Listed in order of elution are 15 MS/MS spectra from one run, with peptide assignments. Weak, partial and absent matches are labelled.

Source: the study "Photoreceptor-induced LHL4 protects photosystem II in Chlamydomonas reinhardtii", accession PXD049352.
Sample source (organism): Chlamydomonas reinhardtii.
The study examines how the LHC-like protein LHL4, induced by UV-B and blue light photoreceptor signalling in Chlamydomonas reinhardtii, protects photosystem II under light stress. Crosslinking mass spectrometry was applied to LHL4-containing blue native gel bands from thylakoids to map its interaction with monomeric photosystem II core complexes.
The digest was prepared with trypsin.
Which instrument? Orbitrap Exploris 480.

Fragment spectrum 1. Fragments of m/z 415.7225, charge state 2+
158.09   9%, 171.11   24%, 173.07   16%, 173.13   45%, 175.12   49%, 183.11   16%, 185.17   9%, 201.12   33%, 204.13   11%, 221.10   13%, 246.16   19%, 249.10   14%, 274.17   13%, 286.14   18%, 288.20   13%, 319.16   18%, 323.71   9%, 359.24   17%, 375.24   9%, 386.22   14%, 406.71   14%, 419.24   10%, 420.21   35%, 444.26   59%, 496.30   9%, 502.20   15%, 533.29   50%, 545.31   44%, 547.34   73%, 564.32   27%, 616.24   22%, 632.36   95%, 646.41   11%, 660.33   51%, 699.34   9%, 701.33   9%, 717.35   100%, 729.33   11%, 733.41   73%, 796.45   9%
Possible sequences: {"LGDTS[Dehydrated]SLR": "likely, 80%", "LGDTSS[Dehydrated]LR": "long shot, 5%"}
The peaks do not settle the modification site.
Peak identities (best match): {"y1-NH3": 158.09, "b2": 171.11, "y1": 175.12, "b3": 286.14, "y2": 288.20, "y3": 375.24, "y4": 444.26, "y5": 545.31, "y6": 660.33, "y7-H2O": 699.34, "y7": 717.35}

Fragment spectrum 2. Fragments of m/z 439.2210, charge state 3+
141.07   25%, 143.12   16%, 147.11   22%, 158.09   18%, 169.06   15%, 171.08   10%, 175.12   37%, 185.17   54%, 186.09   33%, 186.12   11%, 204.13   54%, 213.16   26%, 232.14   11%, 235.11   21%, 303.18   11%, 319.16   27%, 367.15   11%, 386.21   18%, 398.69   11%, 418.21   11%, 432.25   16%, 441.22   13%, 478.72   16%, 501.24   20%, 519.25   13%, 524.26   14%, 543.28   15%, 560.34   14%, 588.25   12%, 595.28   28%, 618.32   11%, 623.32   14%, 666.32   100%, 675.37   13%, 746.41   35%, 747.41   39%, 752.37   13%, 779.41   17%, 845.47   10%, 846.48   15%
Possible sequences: {"TS[Dehydrated]DNAVADKIDGK": "long shot, 35%", "T[Dehydrated]SDNAVADKIDGK": "long shot, 30%", "TSD[Dehydrated]NAVADKIDGK": "long shot, 20%"}
The peaks do not settle the modification site.
Peak identities (best match): {"y1": 147.11, "b2": 171.08, "y2-H2O": 186.12, "y2": 204.13, "y3": 319.16, "y4": 432.25, "y5": 560.34, "y6": 675.37, "y7": 746.41, "y8": 845.47}

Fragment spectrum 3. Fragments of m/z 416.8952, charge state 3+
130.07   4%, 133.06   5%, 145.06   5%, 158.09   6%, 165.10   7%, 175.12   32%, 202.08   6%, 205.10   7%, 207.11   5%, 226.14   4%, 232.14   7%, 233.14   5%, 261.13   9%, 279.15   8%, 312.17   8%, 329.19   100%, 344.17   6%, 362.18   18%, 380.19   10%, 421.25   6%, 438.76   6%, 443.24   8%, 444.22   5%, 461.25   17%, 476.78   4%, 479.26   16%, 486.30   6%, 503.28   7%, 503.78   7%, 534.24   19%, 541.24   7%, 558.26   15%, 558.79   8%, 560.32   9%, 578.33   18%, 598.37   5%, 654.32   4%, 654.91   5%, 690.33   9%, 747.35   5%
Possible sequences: {"[Acetyl]-VHTVVINDPGR": "very likely, 90%"}
Peak identities: {"y1-NH3": 158.09, "y3++": 165.10, "y1": 175.12, "y2": 232.14, "b2-H2O": 261.13, "b2": 279.15, "y3-NH3": 312.17, "y3": 329.19, "b3-H2O": 362.18, "b3": 380.19, "y4": 444.22, "b4-H2O": 461.25, "b4": 479.26, "y5-NH3": 541.24, "y5": 558.26, "b5-H2O": 560.32, "b5": 578.33, "y6-NH3": 654.32}

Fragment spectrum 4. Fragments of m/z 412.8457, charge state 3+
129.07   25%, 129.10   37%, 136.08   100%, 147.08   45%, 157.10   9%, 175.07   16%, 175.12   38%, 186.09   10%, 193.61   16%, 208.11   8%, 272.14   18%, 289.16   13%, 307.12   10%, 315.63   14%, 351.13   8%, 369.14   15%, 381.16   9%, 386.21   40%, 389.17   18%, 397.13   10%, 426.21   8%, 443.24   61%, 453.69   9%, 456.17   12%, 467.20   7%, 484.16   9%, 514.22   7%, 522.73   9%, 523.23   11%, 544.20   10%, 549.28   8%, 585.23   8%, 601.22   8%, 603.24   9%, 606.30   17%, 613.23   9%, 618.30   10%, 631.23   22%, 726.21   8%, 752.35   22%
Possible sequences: {"SSGVEFYGPNR with an aluminium ion in place of three protons (+23.958 Da) (unlocalised)": "very likely, 90%"}
Peak identities: {"int GV-CO": 129.10, "imm(Y)": 136.08, "a2": 147.08, "int GV": 157.10, "b2": 175.07, "y1": 175.12, "y3++": 193.61, "y2-NH3": 272.14, "y2": 289.16, "y3": 386.21, "int SGVE[Cation:Al]": 397.13, "y4-NH3": 426.21, "y4": 443.24, "y7++": 453.69, "a5": 456.17, "b5": 484.16, "y9-H2O++": 522.73, "y9-H2O++ isotope": 523.23, "a6": 603.24, "y5": 606.30, "b6-H2O": 613.23, "b6": 631.23}

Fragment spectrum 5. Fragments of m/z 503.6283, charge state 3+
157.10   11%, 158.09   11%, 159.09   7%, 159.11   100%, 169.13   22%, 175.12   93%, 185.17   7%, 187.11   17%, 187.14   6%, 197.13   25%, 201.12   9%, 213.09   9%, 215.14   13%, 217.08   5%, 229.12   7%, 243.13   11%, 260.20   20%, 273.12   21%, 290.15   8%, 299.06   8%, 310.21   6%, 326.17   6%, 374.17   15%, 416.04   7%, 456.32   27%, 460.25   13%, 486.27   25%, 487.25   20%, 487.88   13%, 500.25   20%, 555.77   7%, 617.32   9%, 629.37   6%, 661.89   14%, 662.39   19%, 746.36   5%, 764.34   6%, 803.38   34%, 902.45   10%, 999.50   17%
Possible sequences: {"SVTKKPD[Dehydrated]LSDPVLK": "long shot, 10%", "SVTKKPDLSD[Dehydrated]PVLK": "long shot, 10%", "SVT[Dehydrated]KKPDLSDPVLK": "long shot, 5%", "SVTKKPDLS[Dehydrated]DPVLK": "long shot, 5%"}
The peaks do not settle the modification site.
Peak identities (best match): {"a2": 159.11, "b2": 187.11, "y2": 260.20, "int PVL": 310.21, "y4": 456.32, "y12++": 661.89, "y12++ isotope": 662.39}

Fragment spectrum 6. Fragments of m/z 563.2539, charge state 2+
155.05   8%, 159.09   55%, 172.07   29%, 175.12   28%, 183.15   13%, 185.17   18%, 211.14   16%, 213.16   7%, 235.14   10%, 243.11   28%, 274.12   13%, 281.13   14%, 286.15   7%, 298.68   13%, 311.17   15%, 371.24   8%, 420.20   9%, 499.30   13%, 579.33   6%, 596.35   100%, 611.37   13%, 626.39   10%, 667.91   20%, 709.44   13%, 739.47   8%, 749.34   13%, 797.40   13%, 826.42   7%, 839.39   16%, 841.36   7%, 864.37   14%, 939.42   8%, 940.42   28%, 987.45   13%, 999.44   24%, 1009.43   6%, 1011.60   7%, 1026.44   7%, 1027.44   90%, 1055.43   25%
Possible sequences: {"VYDWFEE[Dehydrated]R": "long shot, 30%", "VYDWFE[Dehydrated]ER": "long shot, 5%"}
The peaks do not settle the modification site.
Peak identities (best match): {"imm(W)": 159.09, "y1": 175.12, "a2": 235.14, "y2": 286.15, "y7": 1026.44}

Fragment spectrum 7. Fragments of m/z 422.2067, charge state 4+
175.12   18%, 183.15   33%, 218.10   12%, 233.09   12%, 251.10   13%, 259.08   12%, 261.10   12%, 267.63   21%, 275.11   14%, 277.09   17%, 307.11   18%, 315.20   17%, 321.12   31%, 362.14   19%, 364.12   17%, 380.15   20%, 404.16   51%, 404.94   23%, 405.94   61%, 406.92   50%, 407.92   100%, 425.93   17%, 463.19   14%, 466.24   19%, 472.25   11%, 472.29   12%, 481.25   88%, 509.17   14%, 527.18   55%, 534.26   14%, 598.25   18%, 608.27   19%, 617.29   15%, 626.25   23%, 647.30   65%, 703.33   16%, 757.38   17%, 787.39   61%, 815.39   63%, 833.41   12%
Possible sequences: {"YSEM[Oxidation]VVPILSPDPAK and an aluminium ion in place of three protons (+23.958 Da), position not fixed by the fragments": "toss-up, 40%"}
Peak identities: {"b2-H2O": 233.09, "b2": 251.10, "y3": 315.20, "b3-H2O": 362.14, "int SEM[Oxidation]": 364.12, "b3": 380.15, "int SEM[Oxidation]V": 463.19, "y9-H2O++": 472.25, "y9++": 481.25, "b4-H2O": 509.17, "b4": 527.18, "a5": 598.25, "b5": 626.25, "int PILSPD[Cation:Al]": 647.30}

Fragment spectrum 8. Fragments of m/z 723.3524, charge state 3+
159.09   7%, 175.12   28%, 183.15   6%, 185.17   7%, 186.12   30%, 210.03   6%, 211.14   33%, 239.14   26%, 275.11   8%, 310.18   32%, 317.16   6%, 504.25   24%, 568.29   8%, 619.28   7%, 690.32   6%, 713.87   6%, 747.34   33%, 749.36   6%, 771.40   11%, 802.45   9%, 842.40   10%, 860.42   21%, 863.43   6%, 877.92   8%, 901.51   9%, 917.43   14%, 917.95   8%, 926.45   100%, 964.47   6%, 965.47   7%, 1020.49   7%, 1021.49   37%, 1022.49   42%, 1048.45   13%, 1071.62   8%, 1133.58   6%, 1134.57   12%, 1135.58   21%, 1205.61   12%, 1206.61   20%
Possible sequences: {"MGKPATLEVDMIIGADGANSR with a sodium ion in place of a proton (+21.982 Da); the site is not settled": "toss-up, 40%"}
Peak identities: {"y1": 175.12, "int GK": 186.12, "b3": 317.16, "y5": 504.25, "b6-H2O": 568.29, "y6": 619.28, "y7": 690.32, "y8": 747.34, "y16++": 842.40, "y9": 860.42, "y17++": 877.92, "y18++": 926.45}

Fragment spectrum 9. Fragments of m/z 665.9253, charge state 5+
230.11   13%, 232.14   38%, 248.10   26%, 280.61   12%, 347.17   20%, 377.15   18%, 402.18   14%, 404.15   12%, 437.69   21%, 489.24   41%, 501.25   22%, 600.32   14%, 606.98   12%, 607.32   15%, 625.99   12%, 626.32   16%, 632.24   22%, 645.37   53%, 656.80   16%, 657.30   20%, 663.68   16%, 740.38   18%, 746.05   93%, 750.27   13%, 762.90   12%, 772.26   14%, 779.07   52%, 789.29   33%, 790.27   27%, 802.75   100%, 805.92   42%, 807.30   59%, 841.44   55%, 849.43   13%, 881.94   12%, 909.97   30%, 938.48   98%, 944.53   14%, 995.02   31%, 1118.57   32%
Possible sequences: {"TGAM[Oxidation]NSGDGIAVGW[Trp->Kynurenin]LGHASFKDQEGRELFVR": "toss-up, 40%"}
Peak identities: {"b3": 230.11, "int GW[Trp->Kynurenin]": 248.10, "int VGW[Trp->Kynurenin]": 347.17, "b4": 377.15, "y15+++": 606.98, "y15+++ isotope": 607.32, "y16+++": 625.99, "y16+++ isotope": 626.32, "y5-H2O": 645.37, "y17+++": 663.68, "y19+++": 746.05, "b8": 750.27, "y20+++": 779.07, "b9-H2O": 789.29, "b9-NH3": 790.27, "y21+++": 802.75, "y13++": 805.92, "b9": 807.30, "y14++": 841.44, "y15++": 909.97, "y16++": 938.48, "y17++": 995.02, "y19++": 1118.57}

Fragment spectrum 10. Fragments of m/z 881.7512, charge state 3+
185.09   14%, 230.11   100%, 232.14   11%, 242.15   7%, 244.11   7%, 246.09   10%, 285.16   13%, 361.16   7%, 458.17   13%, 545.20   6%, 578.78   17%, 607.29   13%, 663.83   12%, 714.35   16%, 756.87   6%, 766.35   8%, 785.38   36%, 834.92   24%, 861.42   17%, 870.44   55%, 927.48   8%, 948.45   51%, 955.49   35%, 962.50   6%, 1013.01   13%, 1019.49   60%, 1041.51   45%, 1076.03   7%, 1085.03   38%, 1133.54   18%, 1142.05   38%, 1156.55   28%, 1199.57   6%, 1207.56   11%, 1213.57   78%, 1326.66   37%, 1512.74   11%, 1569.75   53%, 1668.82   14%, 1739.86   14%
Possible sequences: {"TGAMNSGDGIAVGWLGHASFKDQE[Dehydrated]GR": "toss-up, 55%", "TGAMNSGDGIAVGWLGHASFKD[Dehydrated]QEGR": "long shot, 35%"}
The peaks do not settle the modification site.
Peak identities (best match): {"b3": 230.11, "y2": 232.14, "int GIA": 242.15, "int GW": 244.11, "int MN": 246.09, "b4": 361.16, "b5-NH3": 458.17, "b6-NH3": 545.20, "y10++": 578.78, "y11++": 607.29, "y12++": 663.83, "y6": 714.35, "y13++": 756.87, "y14++": 785.38, "y15++": 834.92, "y7": 861.42, "y16++": 870.44, "y8": 948.45, "y18++": 955.49, "y19++": 1013.01, "y9": 1019.49, "y20++": 1041.51, "y21-H2O++": 1076.03, "y21++": 1085.03, "y22-NH3++": 1133.54, "y22++": 1142.05, "y10": 1156.55, "y23++": 1207.56, "y11": 1213.57, "y12": 1326.66, "y13": 1512.74, "y14": 1569.75, "y15": 1668.82, "y16": 1739.86}

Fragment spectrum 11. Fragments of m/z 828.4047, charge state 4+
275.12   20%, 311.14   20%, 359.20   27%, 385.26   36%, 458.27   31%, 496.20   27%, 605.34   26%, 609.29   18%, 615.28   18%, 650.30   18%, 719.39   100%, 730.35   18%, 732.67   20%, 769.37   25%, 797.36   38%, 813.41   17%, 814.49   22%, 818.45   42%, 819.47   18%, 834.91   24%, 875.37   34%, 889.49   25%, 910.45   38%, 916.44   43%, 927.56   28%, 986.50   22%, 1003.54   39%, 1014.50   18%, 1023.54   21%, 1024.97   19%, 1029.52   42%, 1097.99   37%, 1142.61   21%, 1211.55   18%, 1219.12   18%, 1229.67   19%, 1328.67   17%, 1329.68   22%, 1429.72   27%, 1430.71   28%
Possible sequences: {"AAEYMTHAPLGSLNSVGGVATEINAVNFVSPR, carrying a potassium ion in place of a proton (+37.956 Da) at an undetermined site": "toss-up, 40%"}
Peak identities: {"y3": 359.20, "y4": 458.27, "y5": 605.34, "b12++": 615.28, "y6": 719.39, "y7": 818.45, "y16++": 834.91, "b8": 875.37, "y8": 889.49, "y9-NH3": 986.50, "y9": 1003.54, "b21++": 1014.50, "b22++": 1097.99, "b24++": 1211.55, "y28-H2O++": 1429.72}

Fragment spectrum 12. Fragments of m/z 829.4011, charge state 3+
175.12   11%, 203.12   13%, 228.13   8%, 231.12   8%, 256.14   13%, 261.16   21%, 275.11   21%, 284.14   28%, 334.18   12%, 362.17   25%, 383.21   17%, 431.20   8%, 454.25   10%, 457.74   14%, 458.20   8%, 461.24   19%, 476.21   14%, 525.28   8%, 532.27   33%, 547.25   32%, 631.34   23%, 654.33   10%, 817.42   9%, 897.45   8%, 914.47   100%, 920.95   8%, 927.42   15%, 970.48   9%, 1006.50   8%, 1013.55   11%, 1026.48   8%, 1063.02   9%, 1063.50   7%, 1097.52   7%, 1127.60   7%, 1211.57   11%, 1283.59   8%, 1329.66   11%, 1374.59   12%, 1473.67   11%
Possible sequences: {"[Formyl]-YGLNAVC[Carbamidomethyl]THLGC[Carbamidomethyl]VVPWVAAENK": "very likely, 85%"}
Peak identities: {"int LN": 228.13, "int PW-CO": 256.14, "y2": 261.16, "int PW": 284.14, "a3": 334.18, "b3": 362.17, "int VPW": 383.21, "int PWVA": 454.25, "y8++": 457.74, "b4-H2O": 458.20, "y4": 461.24, "b4": 476.21, "int PWVAA": 525.28, "y5": 532.27, "b5": 547.25, "y6": 631.34, "int PWVAAE": 654.33, "y7": 817.42, "y8-NH3": 897.45, "y8": 914.47, "y16++": 920.95, "y17++": 970.48, "y9": 1013.55, "y19++": 1063.02, "y12": 1329.66, "b12": 1374.59, "b13": 1473.67}

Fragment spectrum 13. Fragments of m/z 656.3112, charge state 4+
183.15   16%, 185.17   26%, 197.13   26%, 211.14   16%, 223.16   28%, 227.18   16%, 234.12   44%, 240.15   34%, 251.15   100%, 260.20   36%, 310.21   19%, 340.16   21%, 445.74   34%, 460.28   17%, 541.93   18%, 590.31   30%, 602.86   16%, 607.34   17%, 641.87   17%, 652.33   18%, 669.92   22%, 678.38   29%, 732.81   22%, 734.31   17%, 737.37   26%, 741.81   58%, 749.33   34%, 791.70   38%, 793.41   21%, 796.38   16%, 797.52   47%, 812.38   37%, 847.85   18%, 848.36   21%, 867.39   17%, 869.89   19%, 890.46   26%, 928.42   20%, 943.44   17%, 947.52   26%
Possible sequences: {"LHPGGQFFDPLGLAEDPDAFAELK and a calcium ion in place of two protons (+37.947 Da), position not fixed by the fragments": "toss-up, 40%"}
Peak identities: {"int PL-CO": 183.15, "int PL": 211.14, "a2": 223.16, "b2": 251.15, "y2": 260.20, "int PGGQ": 340.16, "y8++": 445.74, "y4": 460.28, "b6": 590.31, "y5": 607.34, "y6": 678.38, "b7": 737.37, "y7": 793.41, "y15++": 812.38, "y16++": 869.89, "y8": 890.46, "y17++": 943.44}

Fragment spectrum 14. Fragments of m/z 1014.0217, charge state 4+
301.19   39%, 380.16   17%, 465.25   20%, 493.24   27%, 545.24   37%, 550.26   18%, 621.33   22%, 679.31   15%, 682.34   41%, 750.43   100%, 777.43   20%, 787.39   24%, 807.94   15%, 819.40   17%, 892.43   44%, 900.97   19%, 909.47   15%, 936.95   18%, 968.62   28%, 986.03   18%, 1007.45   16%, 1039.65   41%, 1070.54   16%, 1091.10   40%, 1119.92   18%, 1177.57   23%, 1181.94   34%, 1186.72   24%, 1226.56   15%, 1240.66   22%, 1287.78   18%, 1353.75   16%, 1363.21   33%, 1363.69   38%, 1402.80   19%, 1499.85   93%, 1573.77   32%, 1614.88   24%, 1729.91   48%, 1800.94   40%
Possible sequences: {"ANGGPLGEGLDPLHPGGAFDPLGLADDPDTFAE[Dehydrated]LKVKEIK": "long shot, 20%", "ANGGPLGEGLDPLHPGGAFDPLGLADDPDTFAELKVKE[Dehydrated]IK": "long shot, 20%"}
The peaks do not settle the modification site.
Peak identities (best match): {"b5-NH3": 380.16, "b6-NH3": 493.24, "int PGGAFD": 545.24, "b7-NH3": 550.26, "b8-NH3": 679.31, "y13++": 750.43, "y14++": 807.94, "y16++": 900.97, "b20++": 936.95, "y8": 968.62, "y18++": 986.03, "y9": 1039.65, "b23++": 1070.54, "y20++": 1091.10, "y32+++": 1119.92, "y34+++": 1181.94, "y10": 1186.72, "y11": 1287.78, "y26++": 1363.21, "y12": 1402.80, "y13": 1499.85, "y14": 1614.88, "y15": 1729.91, "y16": 1800.94}

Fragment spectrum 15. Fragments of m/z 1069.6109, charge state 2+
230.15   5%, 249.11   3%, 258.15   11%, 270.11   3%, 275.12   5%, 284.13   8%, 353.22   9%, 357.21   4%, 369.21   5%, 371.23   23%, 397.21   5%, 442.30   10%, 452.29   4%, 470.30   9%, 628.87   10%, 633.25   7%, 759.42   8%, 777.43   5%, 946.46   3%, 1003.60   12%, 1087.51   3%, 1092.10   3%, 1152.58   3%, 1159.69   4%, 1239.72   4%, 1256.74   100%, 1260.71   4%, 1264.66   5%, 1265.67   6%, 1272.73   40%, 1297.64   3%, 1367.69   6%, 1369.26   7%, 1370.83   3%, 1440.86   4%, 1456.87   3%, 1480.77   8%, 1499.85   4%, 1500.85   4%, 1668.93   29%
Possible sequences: unassigned